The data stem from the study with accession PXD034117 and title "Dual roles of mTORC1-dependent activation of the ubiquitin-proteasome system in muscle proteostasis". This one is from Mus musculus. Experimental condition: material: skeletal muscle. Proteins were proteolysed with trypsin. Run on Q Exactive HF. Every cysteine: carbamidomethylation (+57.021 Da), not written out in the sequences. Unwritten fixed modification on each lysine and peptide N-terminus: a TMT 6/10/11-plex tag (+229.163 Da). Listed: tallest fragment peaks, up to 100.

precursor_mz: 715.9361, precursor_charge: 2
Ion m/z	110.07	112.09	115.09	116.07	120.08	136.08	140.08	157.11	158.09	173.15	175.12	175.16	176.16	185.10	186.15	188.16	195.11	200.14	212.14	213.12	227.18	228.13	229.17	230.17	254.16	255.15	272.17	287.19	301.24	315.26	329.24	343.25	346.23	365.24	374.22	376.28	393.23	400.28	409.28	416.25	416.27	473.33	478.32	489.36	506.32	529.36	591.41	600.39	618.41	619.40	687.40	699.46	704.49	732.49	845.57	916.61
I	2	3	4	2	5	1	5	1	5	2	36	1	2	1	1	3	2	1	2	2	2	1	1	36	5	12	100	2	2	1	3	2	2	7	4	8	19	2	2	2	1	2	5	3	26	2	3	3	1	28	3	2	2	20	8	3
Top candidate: YLLLLAAGDPR 0.99
Matched intensity: 80% | Bonds covered: 8 of 10 | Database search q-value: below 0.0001 | Protein match: Proteasome adapter and scaffold protein ECM29 (Ecpas, Q6PDI5) | Species: Mus musculus | Residues whose order the peaks leave open: A7-D9
Identified fragments: 112.09 -> immonium R-NH3 | 136.08 -> immonium Y | 157.11 -> y1-H2O | 158.09 -> y1-NH3 | 175.12 -> y1 | 227.18 -> internal LL | 230.17 -> whole tag | 254.16 -> y2-H2O | 255.15 -> y2-NH3 | 272.17 -> y2 | 365.24 -> a1 | 393.23 -> b1 | 478.32 -> a2 | 506.32 -> b2 | 591.41 -> a3 | 619.40 -> b3 | 704.49 -> a4 | 732.49 -> b4 | 845.57 -> b5 | 916.61 -> b6